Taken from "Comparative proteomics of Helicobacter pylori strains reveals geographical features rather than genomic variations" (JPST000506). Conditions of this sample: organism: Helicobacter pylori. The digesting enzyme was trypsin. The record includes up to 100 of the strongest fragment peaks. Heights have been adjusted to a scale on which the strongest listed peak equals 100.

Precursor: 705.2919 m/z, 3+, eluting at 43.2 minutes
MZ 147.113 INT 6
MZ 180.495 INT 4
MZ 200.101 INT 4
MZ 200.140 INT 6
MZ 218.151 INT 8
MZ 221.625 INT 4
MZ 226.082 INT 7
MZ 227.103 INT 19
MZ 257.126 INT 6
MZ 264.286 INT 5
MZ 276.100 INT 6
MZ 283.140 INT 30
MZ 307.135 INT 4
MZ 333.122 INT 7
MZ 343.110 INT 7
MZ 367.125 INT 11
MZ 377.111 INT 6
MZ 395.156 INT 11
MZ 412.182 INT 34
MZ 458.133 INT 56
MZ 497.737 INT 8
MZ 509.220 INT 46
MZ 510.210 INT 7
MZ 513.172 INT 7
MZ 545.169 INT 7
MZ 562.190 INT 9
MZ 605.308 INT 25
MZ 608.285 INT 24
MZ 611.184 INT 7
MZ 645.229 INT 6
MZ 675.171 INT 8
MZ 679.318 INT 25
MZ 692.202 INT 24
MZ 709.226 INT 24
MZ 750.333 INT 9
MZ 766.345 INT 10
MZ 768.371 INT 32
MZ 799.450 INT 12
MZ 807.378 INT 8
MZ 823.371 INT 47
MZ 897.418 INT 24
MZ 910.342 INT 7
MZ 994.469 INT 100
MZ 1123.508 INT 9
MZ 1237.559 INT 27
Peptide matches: {"DNM[Oxidation]QGM[Oxidation]PANEPEYGQAMAK": "99%"}
Modifications: oxidation on M3 and oxidation on M6
Elemental formula: C85H132N24O33S3
Calculated monoisotopic mass: 2112.8551 Da
Matched intensity: 57%
Residues whose order the peaks leave open: D1-M3, Q4-G5, P7-A8, G14-M17
Identified fragments: y1 = 147.11; y2 = 218.15; y6 = 605.31; y7 = 768.37; y8 = 897.42; y9 = 994.47; y9++ = 497.74; y10 = 1123.51; y11 = 1237.56; b3 = 377.11; b5 = 562.19; b6 = 709.23; y2-H2O = 200.14; b5-NH3 = 545.17; b6-CH4SO = 645.23; b6-NH3 = 692.20; int(QA) = 200.10; int(EP) = 227.10; int(GQA) = 257.13; int(M[Oxidation]Q) = 276.10; int(PAN) = 283.14; int(M[Oxidation]QG) = 333.12; int(PANE) = 412.18